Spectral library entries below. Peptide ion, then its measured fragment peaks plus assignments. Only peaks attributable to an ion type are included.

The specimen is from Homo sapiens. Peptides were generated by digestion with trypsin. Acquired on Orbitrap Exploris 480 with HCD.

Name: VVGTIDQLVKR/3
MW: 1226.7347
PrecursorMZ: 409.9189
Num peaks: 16
158.0927 9 y1-NH3+
171.1496 100 a2+
175.1192 73 y1+
199.1443 22 b2+
258.1445 11 internal VGT
303.2145 16 y2+
313.7046 9 y5-NH3++
379.7283 14 y6++
402.2824 22 y3+
436.2733 16 y7++
506.2999 15 y9-H2O++
515.3047 22 y9++
626.4033 10 y5-NH3+
643.4250 35 y5+
741.4224 9 y6-NH3+
758.4517 96 y6+
P(correct): 99%